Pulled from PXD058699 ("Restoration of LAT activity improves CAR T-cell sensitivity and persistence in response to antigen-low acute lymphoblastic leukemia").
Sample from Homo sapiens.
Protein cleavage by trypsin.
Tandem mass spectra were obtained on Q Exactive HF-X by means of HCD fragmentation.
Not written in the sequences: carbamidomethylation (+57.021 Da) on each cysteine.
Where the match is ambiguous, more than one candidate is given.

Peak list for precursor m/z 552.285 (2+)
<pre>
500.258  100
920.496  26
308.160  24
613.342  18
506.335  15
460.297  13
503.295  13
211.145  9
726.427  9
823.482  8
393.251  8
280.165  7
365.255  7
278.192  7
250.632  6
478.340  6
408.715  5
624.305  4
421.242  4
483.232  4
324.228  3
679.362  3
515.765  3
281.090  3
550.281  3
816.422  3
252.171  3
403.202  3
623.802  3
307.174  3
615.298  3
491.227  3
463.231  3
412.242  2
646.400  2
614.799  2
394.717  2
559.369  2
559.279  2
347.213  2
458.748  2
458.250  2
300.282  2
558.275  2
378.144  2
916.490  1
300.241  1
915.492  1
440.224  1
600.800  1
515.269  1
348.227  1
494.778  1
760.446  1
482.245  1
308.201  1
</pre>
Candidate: LS(+79.97)PLLPGGGGR
ID confidence: 0.99
Competing matches: none
Modified residues: phosphorylation on S2
Bonds covered: 5 of 10
Source protein: Melanoma inhibitory activity protein 2 (MIA2, Q96PC5)
Position in protein: 1155-1165
Organism: Homo sapiens
Neutral mass: 1102.555 Da
What each peak is:
* 211.145 = int(PL)
* 250.632 = y6++
* 280.165 = b3-H3PO4
* 281.090 = b2
* 307.174 = y7++
* 324.228 = int(PLL)
* 378.144 = b3
* 393.251 = b4-H3PO4
* 403.202 = y5
* 412.242 = y9++
* 463.231 = a4
* 483.232 = y6-NH3
* 491.227 = b4
* 500.258 = y6
* 503.295 = parent-H3PO4++
* 506.335 = b5-H3PO4
* 613.342 = y7
* 726.427 = y8
* 823.482 = y9